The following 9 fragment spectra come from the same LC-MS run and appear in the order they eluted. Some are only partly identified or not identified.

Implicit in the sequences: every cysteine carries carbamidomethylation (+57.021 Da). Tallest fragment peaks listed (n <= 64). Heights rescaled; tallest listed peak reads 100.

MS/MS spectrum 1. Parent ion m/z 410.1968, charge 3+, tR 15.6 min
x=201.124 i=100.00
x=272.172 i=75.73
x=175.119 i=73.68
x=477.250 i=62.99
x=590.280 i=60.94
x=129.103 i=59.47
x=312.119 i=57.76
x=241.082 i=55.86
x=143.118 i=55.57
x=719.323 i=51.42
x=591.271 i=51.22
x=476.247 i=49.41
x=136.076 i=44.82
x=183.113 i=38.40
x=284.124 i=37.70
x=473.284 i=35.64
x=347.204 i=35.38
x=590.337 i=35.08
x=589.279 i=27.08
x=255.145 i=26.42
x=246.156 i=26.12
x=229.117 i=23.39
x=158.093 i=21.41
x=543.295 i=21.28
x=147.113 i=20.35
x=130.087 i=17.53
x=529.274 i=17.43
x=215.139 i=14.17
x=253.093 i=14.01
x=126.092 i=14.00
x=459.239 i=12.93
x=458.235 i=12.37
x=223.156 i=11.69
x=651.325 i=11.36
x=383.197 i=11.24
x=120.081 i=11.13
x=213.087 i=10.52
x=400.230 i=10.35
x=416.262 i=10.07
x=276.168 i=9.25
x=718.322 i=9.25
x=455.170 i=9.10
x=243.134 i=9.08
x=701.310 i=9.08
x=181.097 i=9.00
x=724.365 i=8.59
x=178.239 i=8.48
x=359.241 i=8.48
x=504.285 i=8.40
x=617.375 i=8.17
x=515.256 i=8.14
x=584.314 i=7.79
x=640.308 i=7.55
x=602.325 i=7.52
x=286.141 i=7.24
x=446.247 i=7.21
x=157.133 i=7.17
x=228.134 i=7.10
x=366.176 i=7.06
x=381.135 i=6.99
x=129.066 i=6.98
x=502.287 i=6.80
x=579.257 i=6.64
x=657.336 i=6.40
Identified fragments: 175.119 y1 | 246.156 y2 | 359.241 y3 | 416.262 y4 | 473.284 y5 | 602.325 y6 | 455.170 b4 | 158.093 y1-NH3 | 584.314 y6-H2O
What it could be:
1) AMHDATEGGLAR, highly likely
Calculated mass: 1227.5666 Da; Error: +1.6 ppm

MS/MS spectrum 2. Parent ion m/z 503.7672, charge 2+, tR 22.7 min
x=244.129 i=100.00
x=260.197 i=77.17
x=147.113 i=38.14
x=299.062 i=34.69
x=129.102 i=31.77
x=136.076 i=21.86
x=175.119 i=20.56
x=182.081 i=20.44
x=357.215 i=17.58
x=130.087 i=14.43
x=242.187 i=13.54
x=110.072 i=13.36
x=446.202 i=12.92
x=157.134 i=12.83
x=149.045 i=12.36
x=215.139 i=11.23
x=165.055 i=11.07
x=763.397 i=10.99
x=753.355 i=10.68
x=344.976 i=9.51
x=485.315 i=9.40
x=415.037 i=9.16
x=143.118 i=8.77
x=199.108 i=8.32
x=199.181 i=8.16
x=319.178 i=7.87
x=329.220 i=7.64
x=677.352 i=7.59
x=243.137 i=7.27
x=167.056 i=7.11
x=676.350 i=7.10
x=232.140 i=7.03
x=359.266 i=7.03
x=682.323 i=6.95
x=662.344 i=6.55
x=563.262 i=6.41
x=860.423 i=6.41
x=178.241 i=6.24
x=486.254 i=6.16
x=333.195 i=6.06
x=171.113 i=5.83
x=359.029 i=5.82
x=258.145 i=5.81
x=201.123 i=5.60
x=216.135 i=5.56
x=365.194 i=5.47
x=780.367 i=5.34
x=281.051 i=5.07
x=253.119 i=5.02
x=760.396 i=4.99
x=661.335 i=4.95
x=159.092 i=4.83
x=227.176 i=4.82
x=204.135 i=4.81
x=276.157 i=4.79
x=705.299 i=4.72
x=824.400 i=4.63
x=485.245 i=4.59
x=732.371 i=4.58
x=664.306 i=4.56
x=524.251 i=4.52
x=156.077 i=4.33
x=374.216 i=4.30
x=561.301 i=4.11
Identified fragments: 175.119 y1 | 319.178 y3 | 561.301 y5 | 662.344 y6 | 763.397 y7 | 243.137 b2 | 215.139 a2
What it could be:
1) LETTLEGSR isolated at M+1, more likely than not

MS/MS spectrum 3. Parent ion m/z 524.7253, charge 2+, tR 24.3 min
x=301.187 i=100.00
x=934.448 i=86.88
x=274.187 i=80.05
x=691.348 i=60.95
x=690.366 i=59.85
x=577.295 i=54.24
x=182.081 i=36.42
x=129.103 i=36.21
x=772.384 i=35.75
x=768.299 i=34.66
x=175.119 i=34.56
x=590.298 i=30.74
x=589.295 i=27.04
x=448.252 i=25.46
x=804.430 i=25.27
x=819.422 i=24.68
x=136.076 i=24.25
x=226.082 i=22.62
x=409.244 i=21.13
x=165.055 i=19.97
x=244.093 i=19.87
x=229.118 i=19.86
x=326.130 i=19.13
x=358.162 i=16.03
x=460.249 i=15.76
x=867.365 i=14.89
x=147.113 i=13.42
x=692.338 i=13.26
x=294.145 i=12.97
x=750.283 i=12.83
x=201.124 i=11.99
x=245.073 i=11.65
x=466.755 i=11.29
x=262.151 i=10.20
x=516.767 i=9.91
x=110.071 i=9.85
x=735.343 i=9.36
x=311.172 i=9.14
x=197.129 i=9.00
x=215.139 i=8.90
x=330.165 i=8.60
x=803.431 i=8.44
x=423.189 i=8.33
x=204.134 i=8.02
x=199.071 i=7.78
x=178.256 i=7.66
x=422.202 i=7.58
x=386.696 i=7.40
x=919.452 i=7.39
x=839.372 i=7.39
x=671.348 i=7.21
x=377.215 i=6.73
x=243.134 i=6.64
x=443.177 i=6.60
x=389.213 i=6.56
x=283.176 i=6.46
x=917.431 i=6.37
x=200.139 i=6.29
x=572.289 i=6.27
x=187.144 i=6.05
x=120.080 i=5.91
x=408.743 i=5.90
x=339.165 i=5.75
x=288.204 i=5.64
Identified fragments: 182.081 y1 | 326.130 b3 | 423.189 b4 | 768.299 b7 | 867.365 b8 | 750.283 b7-H2O | 839.372 a8 | 110.071 imm H | 136.076 imm Y
What it could be:
1) MGHPESEVY, more likely than not

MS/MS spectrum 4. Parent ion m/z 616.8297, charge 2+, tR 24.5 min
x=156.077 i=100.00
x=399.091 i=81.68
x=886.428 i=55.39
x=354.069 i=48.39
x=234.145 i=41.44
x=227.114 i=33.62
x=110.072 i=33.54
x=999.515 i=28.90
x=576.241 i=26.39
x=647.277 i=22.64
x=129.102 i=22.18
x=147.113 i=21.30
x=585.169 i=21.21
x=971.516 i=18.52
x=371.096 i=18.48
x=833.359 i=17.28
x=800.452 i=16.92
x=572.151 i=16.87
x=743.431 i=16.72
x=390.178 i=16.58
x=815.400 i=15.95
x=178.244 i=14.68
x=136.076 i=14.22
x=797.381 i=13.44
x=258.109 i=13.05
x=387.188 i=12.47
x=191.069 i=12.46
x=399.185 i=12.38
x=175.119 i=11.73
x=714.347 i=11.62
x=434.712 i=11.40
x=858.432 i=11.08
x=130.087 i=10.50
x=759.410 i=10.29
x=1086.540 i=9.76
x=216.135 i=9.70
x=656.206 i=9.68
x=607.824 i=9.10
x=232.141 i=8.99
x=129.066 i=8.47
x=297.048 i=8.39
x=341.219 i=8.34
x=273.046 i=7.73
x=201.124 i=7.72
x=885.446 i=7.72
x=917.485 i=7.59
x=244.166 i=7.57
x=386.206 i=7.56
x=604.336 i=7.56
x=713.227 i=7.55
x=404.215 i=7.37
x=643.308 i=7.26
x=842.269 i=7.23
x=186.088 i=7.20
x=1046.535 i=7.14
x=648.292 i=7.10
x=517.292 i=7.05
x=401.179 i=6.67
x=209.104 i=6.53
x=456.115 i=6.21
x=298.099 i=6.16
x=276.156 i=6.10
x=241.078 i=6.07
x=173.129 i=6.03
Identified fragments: 147.113 y1 | 234.145 y2 | 401.179 b3 | 643.308 b5 | 714.347 b6 | 815.400 b7 | 886.428 b8 | 999.515 b9 | 1086.540 b10 | 129.102 y1-H2O | 130.087 y1-NH3 | 216.135 y2-H2O | 797.381 b7-H2O | 434.712 b8-H2O²⁺ | 858.432 a8 | 971.516 a9 | 607.824 p-H2O²⁺
What it could be:
1) RQ(+0.98)DELATAISK, highly likely
Calculated mass: 1231.6408 Da; Error: +3.3 ppm

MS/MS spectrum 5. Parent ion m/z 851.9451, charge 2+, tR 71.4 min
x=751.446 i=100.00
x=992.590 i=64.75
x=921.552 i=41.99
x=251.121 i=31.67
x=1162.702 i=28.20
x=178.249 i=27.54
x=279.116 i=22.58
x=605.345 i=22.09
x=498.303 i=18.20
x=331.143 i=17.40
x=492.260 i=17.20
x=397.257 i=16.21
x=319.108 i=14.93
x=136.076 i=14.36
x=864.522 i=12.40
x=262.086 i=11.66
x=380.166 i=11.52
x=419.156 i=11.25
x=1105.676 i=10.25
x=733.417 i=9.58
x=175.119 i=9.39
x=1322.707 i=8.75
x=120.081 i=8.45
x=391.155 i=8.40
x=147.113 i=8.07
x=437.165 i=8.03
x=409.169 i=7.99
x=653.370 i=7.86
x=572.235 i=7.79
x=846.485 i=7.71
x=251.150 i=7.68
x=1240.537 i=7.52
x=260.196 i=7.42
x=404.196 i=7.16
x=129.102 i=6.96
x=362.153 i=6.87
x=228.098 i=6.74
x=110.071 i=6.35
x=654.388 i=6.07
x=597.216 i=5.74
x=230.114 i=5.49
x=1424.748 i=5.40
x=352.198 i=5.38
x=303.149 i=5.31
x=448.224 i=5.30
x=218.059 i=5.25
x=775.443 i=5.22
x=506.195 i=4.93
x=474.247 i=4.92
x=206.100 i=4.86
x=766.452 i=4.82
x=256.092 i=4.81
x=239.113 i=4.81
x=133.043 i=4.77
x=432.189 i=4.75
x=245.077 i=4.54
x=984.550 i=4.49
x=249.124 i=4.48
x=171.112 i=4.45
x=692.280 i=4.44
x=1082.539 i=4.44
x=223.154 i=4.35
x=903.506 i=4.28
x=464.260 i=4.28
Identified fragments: 147.113 y1 | 260.196 y2 | 397.257 y3 | 498.303 y4 | 654.388 y6 | 751.446 y7 | 864.522 y8 | 921.552 y9 | 992.590 y10 | 1105.676 y11 | 1162.702 y12 | 279.116 b2 | 380.166 b3 | 597.216 b5 | 129.102 y1-H2O | 362.153 b3-H2O | 692.280 b6-H2O | 251.121 a2 | 171.112 internal GI | 218.059 internal CG | 223.154 internal HI-CO | 239.113 internal TH | 249.124 internal FT | 251.150 internal HI | 262.086 internal TC | 319.108 internal TCG | 331.143 internal CGI | 352.198 internal THI | 432.189 internal TCGI | 492.260 internal PGVTH | 110.071 imm H | 120.081 imm F | 133.043 imm C(cam)
What it could be:
1) MFTCGIAGLPGVTHIK isolated at M+1, almost certain
Calculated mass: 1700.8742 Da

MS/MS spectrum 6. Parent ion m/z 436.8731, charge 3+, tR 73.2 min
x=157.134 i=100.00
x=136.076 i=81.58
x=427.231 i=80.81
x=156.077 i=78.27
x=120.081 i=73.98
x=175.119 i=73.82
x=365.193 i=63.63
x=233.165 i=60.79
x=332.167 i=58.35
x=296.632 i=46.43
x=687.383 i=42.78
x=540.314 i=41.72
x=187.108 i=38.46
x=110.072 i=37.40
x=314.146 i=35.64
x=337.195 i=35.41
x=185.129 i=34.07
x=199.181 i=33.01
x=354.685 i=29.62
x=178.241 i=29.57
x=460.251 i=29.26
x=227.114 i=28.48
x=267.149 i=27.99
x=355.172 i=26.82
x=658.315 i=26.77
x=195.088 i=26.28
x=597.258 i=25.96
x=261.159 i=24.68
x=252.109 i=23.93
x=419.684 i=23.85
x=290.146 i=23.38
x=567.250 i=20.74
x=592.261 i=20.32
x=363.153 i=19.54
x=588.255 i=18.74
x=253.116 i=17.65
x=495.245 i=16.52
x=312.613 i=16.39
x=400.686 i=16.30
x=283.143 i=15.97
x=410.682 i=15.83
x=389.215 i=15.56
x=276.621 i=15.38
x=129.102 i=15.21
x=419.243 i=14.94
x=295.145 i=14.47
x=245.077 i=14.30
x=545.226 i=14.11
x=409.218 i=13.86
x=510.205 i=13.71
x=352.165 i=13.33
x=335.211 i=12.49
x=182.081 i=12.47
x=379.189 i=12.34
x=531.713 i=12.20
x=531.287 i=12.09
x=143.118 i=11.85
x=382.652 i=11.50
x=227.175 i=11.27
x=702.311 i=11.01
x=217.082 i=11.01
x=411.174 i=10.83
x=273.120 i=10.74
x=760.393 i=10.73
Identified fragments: 567.250 y5 | 419.684 y8²⁺ | 245.077 b2 | 129.102 y1-H2O | 410.682 y8-H2O²⁺ | 411.174 y8-NH3²⁺ | 217.082 a2
What it could be:
1) DELLDGVDLGPK with a calcium ion in place of two protons (+37.947 Da) (unlocalised), less likely
2) EGDLVEVYNDR, less likely
Different peptides fit this precursor.

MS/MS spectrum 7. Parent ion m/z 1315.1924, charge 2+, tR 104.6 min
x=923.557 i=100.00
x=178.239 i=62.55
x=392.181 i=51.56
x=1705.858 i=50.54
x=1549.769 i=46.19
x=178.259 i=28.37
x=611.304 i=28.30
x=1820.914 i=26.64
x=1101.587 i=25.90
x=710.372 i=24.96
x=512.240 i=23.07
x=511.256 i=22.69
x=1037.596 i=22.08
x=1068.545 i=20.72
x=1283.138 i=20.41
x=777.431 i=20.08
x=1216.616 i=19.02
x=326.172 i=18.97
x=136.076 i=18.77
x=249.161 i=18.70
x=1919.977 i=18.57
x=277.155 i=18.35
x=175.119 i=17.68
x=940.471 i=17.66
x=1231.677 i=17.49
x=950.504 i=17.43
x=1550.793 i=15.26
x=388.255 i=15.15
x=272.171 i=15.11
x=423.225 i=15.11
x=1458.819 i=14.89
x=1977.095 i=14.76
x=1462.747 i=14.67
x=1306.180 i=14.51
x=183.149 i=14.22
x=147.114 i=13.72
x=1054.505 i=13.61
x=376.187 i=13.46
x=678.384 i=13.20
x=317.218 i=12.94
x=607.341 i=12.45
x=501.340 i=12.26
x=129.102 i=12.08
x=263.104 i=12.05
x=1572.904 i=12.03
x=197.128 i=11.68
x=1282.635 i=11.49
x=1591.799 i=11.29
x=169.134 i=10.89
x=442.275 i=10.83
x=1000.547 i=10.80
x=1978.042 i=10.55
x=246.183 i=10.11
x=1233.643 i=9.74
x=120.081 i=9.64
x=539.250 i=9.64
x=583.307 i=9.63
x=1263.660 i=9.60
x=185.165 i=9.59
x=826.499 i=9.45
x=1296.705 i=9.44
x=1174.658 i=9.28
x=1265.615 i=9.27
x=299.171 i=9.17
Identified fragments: 147.114 y1 | 246.183 y2 | 317.218 y3 | 388.255 y4 | 501.340 y5 | 826.499 y8 | 923.557 y9 | 1037.596 y10 | 1174.658 y11 | 1231.677 y12 | 1458.819 y14 | 277.155 b2 | 392.181 b3 | 539.250 b4 | 1591.799 b15 | 129.102 y1-H2O | 607.341 y12-H2O²⁺ | 249.161 a2 | 511.256 a4 | 1306.180 p-NH3²⁺ | 299.171 internal ALN | 326.172 internal PEV | 376.187 internal LDF | 423.225 internal PPEV | 120.081 imm F | 136.076 imm Y
What it could be:
1) YLDFLGGYGALNLGHNPPEVLAAVK isolated at M+1, highly likely
Calculated mass: 2627.3748 Da

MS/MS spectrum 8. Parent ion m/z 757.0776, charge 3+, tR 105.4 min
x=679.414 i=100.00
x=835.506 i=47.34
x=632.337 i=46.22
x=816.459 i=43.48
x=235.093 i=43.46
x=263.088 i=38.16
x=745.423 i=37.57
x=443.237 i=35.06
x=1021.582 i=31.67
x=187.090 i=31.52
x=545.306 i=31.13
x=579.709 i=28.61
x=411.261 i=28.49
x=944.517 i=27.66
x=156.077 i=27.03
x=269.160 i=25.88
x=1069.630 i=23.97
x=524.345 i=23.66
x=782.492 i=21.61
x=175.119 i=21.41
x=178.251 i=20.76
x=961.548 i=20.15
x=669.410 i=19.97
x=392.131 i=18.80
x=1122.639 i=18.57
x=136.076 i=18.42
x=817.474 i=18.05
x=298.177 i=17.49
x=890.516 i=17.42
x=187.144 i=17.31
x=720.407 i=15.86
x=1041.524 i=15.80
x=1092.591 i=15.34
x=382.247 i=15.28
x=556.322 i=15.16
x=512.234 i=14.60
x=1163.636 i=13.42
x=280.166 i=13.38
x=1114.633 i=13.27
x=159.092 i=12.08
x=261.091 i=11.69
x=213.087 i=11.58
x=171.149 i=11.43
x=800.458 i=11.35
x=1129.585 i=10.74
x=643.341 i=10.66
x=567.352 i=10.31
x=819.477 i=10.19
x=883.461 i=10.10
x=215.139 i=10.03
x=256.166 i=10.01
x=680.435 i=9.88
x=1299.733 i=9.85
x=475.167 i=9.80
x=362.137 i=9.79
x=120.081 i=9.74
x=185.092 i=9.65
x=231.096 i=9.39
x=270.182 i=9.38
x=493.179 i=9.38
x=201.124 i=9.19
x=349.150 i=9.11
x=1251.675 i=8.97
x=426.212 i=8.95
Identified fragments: 175.119 y1 | 545.306 y5 | 632.337 y6 | 745.423 y7 | 816.459 y8 | 944.517 y9 | 1114.633 y11 | 256.166 b3 | 1041.524 b12 | 171.149 a2 | 270.182 internal VGL
What it could be:
1) VVGLAGDGGTVDIGLQALSGAIER isolated at M+1, highly likely
Calculated mass: 2267.2121 Da

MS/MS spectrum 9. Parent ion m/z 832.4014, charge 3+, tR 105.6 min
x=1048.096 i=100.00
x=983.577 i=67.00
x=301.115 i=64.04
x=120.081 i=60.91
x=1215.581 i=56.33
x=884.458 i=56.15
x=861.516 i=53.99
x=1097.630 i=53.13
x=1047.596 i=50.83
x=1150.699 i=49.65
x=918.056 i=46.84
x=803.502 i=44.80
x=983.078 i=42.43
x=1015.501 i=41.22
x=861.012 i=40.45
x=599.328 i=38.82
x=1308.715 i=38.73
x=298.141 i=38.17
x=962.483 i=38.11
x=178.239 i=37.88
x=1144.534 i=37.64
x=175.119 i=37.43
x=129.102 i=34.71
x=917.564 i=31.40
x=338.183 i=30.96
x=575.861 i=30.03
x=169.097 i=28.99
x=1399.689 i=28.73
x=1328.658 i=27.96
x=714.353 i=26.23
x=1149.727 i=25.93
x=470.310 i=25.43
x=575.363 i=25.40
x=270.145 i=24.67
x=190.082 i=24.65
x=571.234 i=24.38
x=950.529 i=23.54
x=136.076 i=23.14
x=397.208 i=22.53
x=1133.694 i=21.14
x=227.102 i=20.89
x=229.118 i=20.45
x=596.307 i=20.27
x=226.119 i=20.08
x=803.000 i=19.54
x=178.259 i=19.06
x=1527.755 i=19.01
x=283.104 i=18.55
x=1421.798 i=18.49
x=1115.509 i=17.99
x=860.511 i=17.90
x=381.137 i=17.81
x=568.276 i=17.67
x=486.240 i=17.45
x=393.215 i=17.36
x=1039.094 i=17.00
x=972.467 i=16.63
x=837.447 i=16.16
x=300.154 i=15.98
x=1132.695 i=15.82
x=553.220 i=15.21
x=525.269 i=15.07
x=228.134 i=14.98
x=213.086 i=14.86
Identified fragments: 175.119 y1 | 486.240 y4 | 599.328 y5 | 714.353 y6 | 884.458 y8 | 1015.501 y9 | 1144.534 y10 | 1215.581 y11 | 1328.658 y12 | 1399.689 y13 | 1527.755 y14 | 962.483 y18²⁺ | 571.234 b6 | 381.137 b4-H2O | 553.220 b6-H2O | 270.145 internal PAT | 298.141 internal PEA | 300.154 internal EAV | 397.208 internal PEAV | 525.269 internal PEAVQ | 596.307 internal PEAVQA
What it could be:
1) EGDPATPEAVQALAEMGLDLSSHR isolated at M+1, almost certain
Calculated mass: 2493.1806 Da

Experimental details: Taxon: Moorella thermoacetica ATCC 39073. Proteomics of the Moorella thermoacetica-CdS photosynthetic biohybrid system, aiming to clarify electron transport, CO2 fixation and energy production. The sample: strain: ATCC 39073. Digestion protease: trypsin. Fragmentation was carried out by HCD, with Orbitrap Fusion Lumos as the instrument.